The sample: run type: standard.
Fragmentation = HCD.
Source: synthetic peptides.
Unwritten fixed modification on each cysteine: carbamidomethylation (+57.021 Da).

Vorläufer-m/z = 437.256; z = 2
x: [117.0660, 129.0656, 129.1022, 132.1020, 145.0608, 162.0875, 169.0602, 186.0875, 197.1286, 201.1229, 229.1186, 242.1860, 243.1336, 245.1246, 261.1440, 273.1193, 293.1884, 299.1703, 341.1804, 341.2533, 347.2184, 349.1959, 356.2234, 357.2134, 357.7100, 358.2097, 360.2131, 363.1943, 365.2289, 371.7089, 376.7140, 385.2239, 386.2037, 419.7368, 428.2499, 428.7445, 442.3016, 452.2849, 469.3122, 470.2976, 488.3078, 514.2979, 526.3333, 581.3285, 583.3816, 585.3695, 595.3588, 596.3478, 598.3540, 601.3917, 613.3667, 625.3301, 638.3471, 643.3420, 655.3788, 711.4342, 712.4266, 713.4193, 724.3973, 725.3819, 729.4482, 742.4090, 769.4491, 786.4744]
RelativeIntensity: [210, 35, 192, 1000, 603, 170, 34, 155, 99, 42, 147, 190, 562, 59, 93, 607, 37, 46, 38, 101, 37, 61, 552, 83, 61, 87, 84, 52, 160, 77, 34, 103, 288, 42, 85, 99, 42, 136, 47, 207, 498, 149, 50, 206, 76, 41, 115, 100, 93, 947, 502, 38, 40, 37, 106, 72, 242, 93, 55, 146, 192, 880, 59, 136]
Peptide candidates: {"SGQLKVEL": 0.99}
Theoretical neutral mass: 872.4967 Da
Matched intensity: 85%
Cleavages seen: 7 of 7
Neutral mass: 872.497 Da
Order not fixed by the main ion series: none
Fragment assignments: a2 at 117.0660, y1 at 132.1020, b2 at 145.0608, internal GQ at 186.0875, internal VE-CO at 201.1229, internal VE at 229.1186, internal LK at 242.1860, y2-H2O at 243.1336, a3 at 245.1246, y2 at 261.1440, b3 at 273.1193, internal GQL at 299.1703, internal LKV at 341.2533, y6-H2O 2+ at 356.2234, internal KVE at 357.2134, a4 at 358.2097, y3 at 360.2131, b7-NH3 2+ at 363.1943, y6 2+ at 365.2289, b7 2+ at 371.7089, y7-NH3 2+ at 385.2239, b4 at 386.2037, prec-H2O 2+ at 428.2499, prec-NH3 2+ at 428.7445, internal QLKV at 469.3122, y4-H2O at 470.2976, y4 at 488.3078, b5 at 514.2979, y5-H2O at 583.3816, a6 at 585.3695, b6-H2O at 595.3588, y5 at 601.3917, b6 at 613.3667, y6-H2O at 711.4342, y6-NH3 at 712.4266, b7-H2O at 724.3973, b7-NH3 at 725.3819, y6 at 729.4482, b7 at 742.4090, y7-NH3 at 769.4491, y7 at 786.4744